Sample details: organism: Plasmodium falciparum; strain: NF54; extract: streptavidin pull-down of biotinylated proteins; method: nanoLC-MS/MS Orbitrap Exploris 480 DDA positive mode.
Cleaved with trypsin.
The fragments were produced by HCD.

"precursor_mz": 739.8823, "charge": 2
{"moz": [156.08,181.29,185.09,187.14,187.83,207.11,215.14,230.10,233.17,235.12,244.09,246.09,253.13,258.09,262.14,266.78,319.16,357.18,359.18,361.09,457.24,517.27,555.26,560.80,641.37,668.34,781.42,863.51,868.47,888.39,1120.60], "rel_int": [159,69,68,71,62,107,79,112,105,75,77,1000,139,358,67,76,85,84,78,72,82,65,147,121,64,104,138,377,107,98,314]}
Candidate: MNIPC[Carbamidomethyl]PSLILSPH [0.90]
PTMs: carbamidomethylation on C5 | Molecular formula: C65H107N17O18S2 | Calculated mass: 1477.7421 Da | Backbone bonds with an ion: 5 of 12 | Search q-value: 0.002 | Precursor neutral mass: 1477.750 Da | Specificity: one end was not made by the enzyme | Stretches of unproven order: M1-N2, P4-C5, P6-S11
Fragment matches: y1 156.08, internal-PS 185.09, internal-PC[Carbamidomethyl]-CO 230.10, y2-H2O 235.12, b2 246.09, y2 253.13, internal-PC[Carbamidomethyl] 258.09, b3 359.18, internal-PC[Carbamidomethyl]PSL 555.26, y10 2+ 560.80, internal-PC[Carbamidomethyl]PSLI 668.34, y8 863.51